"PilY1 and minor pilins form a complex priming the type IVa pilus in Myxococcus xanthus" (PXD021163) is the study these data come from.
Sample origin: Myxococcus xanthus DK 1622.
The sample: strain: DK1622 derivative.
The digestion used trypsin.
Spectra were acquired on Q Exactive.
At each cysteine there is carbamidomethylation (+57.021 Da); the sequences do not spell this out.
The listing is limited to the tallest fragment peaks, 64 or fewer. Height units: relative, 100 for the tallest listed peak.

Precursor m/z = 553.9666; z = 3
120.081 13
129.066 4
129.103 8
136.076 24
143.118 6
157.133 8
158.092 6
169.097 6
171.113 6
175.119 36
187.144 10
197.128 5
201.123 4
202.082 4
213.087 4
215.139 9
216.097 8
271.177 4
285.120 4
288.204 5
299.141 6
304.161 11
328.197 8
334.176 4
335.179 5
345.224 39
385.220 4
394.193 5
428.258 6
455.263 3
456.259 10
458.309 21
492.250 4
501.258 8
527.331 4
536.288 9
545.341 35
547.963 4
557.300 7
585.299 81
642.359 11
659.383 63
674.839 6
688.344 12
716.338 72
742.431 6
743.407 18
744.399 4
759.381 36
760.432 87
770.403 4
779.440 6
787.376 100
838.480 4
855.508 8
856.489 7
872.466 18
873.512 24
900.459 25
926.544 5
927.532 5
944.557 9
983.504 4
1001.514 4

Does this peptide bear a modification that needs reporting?
Negative.

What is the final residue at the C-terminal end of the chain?
Arginine, R.

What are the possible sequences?
#1 RVEAEMALTNSLGIR, probability 99%

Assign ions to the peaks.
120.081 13 b(2)-NH3 2+
129.066 4 ?
129.103 8 ?
136.076 24 ?
143.118 6 internal LG-CO
157.133 8 ?
158.092 6 y(1)-NH3
169.097 6 ?
171.113 6 internal LG
175.119 36 y(1)
187.144 10 internal LT-CO
197.128 5 internal LT-H2O
201.123 4 internal SL
202.082 4 internal NS
213.087 4 ?
215.139 9 internal LT
216.097 8 internal TN
271.177 4 y(2)-NH3
285.120 4 ?
288.204 5 y(2)
299.141 6 ?
304.161 11 ?
328.197 8 y(3)-NH3
334.176 4 ?
335.179 5 ?
345.224 39 y(3)
385.220 4 b(3)
394.193 5 b(7) 2+
428.258 6 y(8)-H2O 2+
455.263 3 ?
456.259 10 b(4)
458.309 21 y(4)
492.250 4 b(9)-H2O 2+
501.258 8 b(9) 2+
527.331 4 y(5)-H2O
536.288 9 ?
545.341 35 y(5)
547.963 4 precursor-H2O 3+
557.300 7 a(5)
585.299 81 b(5)
642.359 11 y(6)-NH3
659.383 63 y(6)
674.839 6 ?
688.344 12 a(6)
716.338 72 b(6)
742.431 6 ?
743.407 18 y(7)-NH3
744.399 4 ?
759.381 36 a(7)
760.432 87 y(7)
770.403 4 ?
779.440 6 ?
787.376 100 b(7)
838.480 4 ?
855.508 8 y(8)-H2O
856.489 7 y(8)-NH3
872.466 18 a(8)
873.512 24 y(8)
900.459 25 b(8)
926.544 5 y(9)-H2O
927.532 5 y(9)-NH3
944.557 9 y(9)
983.504 4 b(9)-H2O
1001.514 4 b(9)

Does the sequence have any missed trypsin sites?
1 (after R1).

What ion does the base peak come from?
The peak at m/z 787.376 comes from b(7), that is, the first 7 residues (RVEAEMA), charge 1+.